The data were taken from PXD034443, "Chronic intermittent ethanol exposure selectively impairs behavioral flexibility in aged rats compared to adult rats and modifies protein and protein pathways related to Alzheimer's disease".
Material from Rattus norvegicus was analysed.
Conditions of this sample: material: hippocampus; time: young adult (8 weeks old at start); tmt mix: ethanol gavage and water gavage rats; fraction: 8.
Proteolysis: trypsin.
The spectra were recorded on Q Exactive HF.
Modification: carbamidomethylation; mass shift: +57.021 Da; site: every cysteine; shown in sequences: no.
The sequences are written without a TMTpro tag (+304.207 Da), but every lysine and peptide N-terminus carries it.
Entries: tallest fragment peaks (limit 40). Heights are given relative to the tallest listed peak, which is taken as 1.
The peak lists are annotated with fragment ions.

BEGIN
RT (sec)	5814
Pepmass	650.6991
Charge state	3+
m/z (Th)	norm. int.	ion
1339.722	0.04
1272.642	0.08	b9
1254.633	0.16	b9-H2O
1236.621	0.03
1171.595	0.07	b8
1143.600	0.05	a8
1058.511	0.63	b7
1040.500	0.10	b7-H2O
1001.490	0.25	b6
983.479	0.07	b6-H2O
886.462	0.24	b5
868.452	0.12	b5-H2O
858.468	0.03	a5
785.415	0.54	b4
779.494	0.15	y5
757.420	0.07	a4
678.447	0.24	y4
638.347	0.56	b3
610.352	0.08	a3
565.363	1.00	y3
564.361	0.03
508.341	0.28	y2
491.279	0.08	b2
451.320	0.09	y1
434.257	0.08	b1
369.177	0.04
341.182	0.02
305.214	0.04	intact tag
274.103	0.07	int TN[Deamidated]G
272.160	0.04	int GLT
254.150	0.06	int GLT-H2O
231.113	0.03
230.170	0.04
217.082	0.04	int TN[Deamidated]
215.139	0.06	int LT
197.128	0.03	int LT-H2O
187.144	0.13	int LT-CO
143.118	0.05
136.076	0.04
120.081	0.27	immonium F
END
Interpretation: EGFFTN[Deamidated]GLTLGGK (confidence 99%)
Modified residues: deamidation on N6 | Formula: C77[13C]14H142N16[15N]4O26 | Theoretical neutral mass: 1949.0755 Da | Mass error: -0.0 ppm | Share of listed intensity explained: 95% | From protein: Profilin-2 (Pfn2, Q9EPC6) | Location: 57-69 | Protein's organism: Rattus norvegicus | Observed mass: 1949.075 Da | Residues the ladder does not order: none